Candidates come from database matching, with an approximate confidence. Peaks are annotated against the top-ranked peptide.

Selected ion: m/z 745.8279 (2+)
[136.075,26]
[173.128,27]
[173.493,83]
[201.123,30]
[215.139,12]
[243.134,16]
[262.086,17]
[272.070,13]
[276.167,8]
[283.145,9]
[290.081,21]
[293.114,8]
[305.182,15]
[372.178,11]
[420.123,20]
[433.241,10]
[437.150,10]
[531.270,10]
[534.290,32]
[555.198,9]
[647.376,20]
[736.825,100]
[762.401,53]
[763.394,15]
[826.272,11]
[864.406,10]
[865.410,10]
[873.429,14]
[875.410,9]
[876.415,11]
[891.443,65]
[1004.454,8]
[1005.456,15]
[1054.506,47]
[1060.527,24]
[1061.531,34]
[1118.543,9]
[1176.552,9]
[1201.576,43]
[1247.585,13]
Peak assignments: y3 +GTK 305.182, y4 +Q 433.241, y5 +T 534.290, y6 +I 647.376, y7 +D 762.401, y8 +E 891.443, y9 +Y 1054.506, y10 +F 1201.576, b2 +QC[+58.0055] 290.081, b3 +F 437.150, y8-18 873.429, b2-18 272.070, b3-17 420.123, b6-18 826.272, a2 262.086, precursor-18^2+ 736.825, internal IT 215.139, internal YE 293.114, imm(Y) 136.075
Proposed peptide: QC[+58.0055]FYEDITQGTK - 99%
Modified residues: carboxymethylation on C2
Formula: C64H95N15O24S
Calculated monoisotopic mass: 1489.6395 Da
Cleavages seen: 8 of 11
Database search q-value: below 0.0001
Protein: Transmembrane emp24 domain-containing protein 7 (TMED7, A0A8W4FNR6)
Organism: Sus scrofa

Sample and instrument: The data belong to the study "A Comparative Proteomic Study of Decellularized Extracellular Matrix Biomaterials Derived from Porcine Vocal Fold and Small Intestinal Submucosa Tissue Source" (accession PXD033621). Species: Sus scrofa. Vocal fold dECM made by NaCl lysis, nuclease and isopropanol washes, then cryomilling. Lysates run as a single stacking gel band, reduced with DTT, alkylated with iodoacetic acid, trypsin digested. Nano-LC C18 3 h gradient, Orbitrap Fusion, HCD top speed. The proteins were cleaved with trypsin. These spectra were measured on Orbitrap Fusion.